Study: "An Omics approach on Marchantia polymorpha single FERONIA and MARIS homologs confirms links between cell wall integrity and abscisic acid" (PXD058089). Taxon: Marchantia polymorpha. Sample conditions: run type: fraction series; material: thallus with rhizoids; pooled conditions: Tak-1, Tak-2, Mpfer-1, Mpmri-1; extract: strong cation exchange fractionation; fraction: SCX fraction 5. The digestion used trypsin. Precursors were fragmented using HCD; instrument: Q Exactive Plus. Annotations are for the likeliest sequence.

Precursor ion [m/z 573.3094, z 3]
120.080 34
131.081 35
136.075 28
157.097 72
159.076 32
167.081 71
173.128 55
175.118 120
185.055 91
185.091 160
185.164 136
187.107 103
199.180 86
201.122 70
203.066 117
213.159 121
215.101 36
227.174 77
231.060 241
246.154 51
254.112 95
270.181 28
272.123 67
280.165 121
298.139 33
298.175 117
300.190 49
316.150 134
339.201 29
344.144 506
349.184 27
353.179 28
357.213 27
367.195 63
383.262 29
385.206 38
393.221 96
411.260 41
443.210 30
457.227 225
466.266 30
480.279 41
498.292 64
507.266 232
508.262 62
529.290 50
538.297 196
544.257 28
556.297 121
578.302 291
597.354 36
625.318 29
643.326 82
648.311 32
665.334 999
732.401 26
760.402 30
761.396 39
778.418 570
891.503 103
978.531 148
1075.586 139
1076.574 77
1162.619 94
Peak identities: y(1) +R = 175.118, y(2) +A = 246.154, y(3) +F = 393.221, y(4) +N = 507.266, y(5) +A = 578.302, y(6) +S = 665.334, y(7) +L = 778.418, y(8) +I = 891.503, y(9) +S = 978.531, y(10) +P = 1075.586, y(10)^2+ = 538.297, y(11) +S = 1162.619, b(2) +DD = 231.060, b(3) +I = 344.144, b(4) +I = 457.227, b(5) +V = 556.297, b(6) +S = 643.326, y(6)-17 = 648.311, y(7)-18 = 760.402, y(7)-17 = 761.396, y(10)-18^2+ = 529.290, b(6)-18 = 625.318, a(2) = 203.066, a(3) = 316.150, int(SA-28) = 131.081, int(SP-28) = 157.097, int(SA) = 159.076, int(SP-18) = 167.081, int(SI-28) = 173.128, int(SP) = 185.091, int(IV-28) = 185.164, int(VS) = 187.107, int(II-28) = 199.180, int(SI) = 201.122, int(IV) = 213.159, int(II) = 227.174, int(SPS-18) = 254.112, int(SPS) = 272.123, int(PSI-18) = 280.165, int(PSI) = 298.175, int(IVS) = 300.190, int(SPSI) = 385.206, int(PSIL) = 411.260, int(PSILS) = 498.292, imm. F = 120.080
Candidates:
#1 DDIIVSPSILSANFAR (99%)
Elemental formula: C76H124N20O25 | Calculated mass: 1716.9046 Da | Error: +1.0 ppm | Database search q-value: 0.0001 | Observed mass: 1716.906 Da